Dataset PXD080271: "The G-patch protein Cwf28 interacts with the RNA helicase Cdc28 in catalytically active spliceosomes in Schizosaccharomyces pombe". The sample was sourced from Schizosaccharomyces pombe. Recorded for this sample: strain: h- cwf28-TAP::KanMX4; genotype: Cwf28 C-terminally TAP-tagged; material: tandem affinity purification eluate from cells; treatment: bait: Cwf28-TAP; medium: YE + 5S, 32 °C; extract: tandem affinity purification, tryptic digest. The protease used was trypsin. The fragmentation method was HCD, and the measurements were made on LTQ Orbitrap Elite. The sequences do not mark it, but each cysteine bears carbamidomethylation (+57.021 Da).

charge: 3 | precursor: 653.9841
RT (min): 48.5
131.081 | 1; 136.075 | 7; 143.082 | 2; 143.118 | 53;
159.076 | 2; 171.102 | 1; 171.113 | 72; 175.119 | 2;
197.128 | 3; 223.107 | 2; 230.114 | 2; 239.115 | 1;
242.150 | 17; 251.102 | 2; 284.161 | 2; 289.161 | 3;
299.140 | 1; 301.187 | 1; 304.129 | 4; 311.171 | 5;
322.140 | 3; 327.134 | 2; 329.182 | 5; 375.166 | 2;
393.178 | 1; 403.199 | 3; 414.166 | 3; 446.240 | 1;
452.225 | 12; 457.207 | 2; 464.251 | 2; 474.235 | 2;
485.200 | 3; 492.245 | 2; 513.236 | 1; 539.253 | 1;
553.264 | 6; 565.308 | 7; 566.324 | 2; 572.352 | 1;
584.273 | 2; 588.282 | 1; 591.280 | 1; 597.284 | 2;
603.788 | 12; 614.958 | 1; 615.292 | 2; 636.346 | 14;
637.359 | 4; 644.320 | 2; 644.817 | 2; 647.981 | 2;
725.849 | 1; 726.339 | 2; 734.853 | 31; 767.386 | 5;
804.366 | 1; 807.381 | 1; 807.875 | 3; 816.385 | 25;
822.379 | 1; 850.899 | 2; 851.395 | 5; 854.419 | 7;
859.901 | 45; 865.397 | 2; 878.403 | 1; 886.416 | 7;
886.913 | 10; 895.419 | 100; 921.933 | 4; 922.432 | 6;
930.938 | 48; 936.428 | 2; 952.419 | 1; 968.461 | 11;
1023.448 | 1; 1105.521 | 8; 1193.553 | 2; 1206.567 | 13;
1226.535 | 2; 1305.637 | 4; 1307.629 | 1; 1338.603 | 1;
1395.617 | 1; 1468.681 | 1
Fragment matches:
175.119 → y1
289.161 → y2
452.225 → y3
565.308 → y4
636.346 → y5
767.386 → y6
854.419 → y7
968.461 → y8
1105.521 → y9
553.264 → y9²⁺
1206.567 → y10
603.788 → y10²⁺
1305.637 → y11
734.853 → y12²⁺
816.385 → y13²⁺
859.901 → y14²⁺
895.419 → y15²⁺
930.938 → y16²⁺
171.113 → b2
242.150 → b3
329.182 → b4
492.245 → b5
1193.553 → b11
597.284 → b11²⁺
644.320 → y11-H2O²⁺
725.849 → y12-H2O²⁺
726.339 → y12-NH3²⁺
807.381 → y13-H2O²⁺
807.875 → y13-NH3²⁺
850.899 → y14-H2O²⁺
851.395 → y14-NH3²⁺
886.416 → y15-H2O²⁺
886.913 → y15-NH3²⁺
921.933 → y16-H2O²⁺
922.432 → y16-NH3²⁺
311.171 → b4-H2O
474.235 → b5-H2O
588.282 → b11-H2O²⁺
143.118 → a2
301.187 → a4
464.251 → a5
647.981 → precursor-H2O³⁺
131.081 → int(AS-CO)
143.082 → int(AA)
159.076 → int(AS)
223.107 → int(SY-CO)
230.114 → int(AAS)
239.115 → int(TH)
251.102 → int(SY)
299.140 → int(YY-CO)
304.129 → int(ASY-H2O)
322.140 → int(ASY)
327.134 → int(YY)
393.178 → int(AASY)
403.199 → int(SMAI)
414.166 → int(SYY)
485.200 → int(ASYY)
513.236 → int(SYYV)
136.075 → imm(Y)
644.817 → y11-H2O²⁺+i
Hits: {"VAASYYVTHNSMAIYNR": "99%"}
PTMs: none | Elemental formula: C87H130N24O26S | Mass error: -0.2 ppm | Explained intensity: 94% | Bonds covered: 16 of 16 | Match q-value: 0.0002 | Source protein: Pre-mRNA-splicing factor brr2 (brr2, Q9UT24) | Protein positions: 1025-1041 | Organism: Schizosaccharomyces pombe | Precursor neutral mass: 1958.930 Da | Order not fixed by the main ion series: none